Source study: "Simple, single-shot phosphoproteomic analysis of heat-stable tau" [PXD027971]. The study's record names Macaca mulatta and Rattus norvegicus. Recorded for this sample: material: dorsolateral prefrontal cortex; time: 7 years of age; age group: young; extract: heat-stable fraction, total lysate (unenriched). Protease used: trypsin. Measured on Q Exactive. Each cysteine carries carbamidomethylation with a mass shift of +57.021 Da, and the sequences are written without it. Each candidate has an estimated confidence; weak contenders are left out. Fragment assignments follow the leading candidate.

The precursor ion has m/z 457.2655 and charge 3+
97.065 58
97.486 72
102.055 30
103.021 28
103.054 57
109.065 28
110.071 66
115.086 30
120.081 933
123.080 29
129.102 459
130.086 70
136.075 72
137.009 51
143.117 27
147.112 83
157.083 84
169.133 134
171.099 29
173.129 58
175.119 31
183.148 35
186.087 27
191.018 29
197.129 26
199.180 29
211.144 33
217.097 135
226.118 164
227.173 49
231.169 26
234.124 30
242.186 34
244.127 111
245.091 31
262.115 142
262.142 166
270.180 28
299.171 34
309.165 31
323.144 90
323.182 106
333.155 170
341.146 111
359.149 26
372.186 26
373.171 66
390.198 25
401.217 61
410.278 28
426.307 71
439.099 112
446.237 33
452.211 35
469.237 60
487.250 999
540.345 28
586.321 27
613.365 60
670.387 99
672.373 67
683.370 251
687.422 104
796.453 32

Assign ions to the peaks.
y1 at 147.112 | y2 at 262.142 | y3 at 390.198 | y4 at 487.250 | y4^2 at 244.127 | y5 at 586.321 | y6 at 683.370 | y7 at 796.453 | b2 at 262.115 | b3 at 333.155 | b4 at 446.237 | b6 at 687.422 | y1-H2O at 129.102 | y1-NH3 at 130.086 | y3-H2O at 372.186 | y3-NH3 at 373.171 | y4-H2O at 469.237 | b2-NH3 at 245.091 | b6-NH3 at 670.387 | a2 at 234.124 | internal PV-CO at 169.133 | internal IP-CO at 183.148 | internal NA at 186.087 | internal PV at 197.129 | internal IP at 211.144 | internal PQ at 226.118 | internal LK at 242.186 | internal NAL at 299.171 | internal PQD at 341.146 | internal ALKI at 426.307 | immonium F at 120.081

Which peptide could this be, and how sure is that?
FNALKIPVPQDK
Reliability: 99%
Other candidates: none